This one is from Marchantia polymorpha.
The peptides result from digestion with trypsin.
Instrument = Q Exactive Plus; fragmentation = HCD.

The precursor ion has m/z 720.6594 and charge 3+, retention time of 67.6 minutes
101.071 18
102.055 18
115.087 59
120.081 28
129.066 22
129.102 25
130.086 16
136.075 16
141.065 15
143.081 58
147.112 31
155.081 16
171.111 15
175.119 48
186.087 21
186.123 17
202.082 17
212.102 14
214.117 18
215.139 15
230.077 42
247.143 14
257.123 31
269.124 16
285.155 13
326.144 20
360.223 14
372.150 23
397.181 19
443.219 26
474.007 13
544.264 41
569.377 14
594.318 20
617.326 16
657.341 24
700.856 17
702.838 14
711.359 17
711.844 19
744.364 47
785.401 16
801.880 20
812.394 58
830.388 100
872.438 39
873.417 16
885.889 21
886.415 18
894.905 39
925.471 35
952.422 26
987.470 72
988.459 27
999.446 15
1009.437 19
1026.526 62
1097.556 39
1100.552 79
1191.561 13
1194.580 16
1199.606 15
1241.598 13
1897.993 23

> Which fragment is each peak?
175.119  y1
443.219  y3
544.264  y4
657.341  y5
785.401  y6
872.438  y7
987.470  y8
1100.552  y9
1199.606  y10
700.856  y12 2+
744.364  y13 2+
801.880  y14 2+
830.388  y15 2+
894.905  y16 2+
952.422  y17 2+
1009.437  y18 2+
143.081  b2
257.123  b3
372.150  b4
886.415  y16-NH3 2+
115.087  a2
186.087  internal AN
186.123  internal NV-CO
202.082  internal SN
214.117  internal NV
215.139  internal LT
230.077  internal ND
101.071  Q immonium
102.055  E immonium

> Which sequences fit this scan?
1. AANDEGDSSNVLDSQLTHMR	0.99

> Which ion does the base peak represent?
Peak m/z 830.388 -> y15 2+: the last 15 residues (GDSSNVLDSQLTHMR), charge 2+.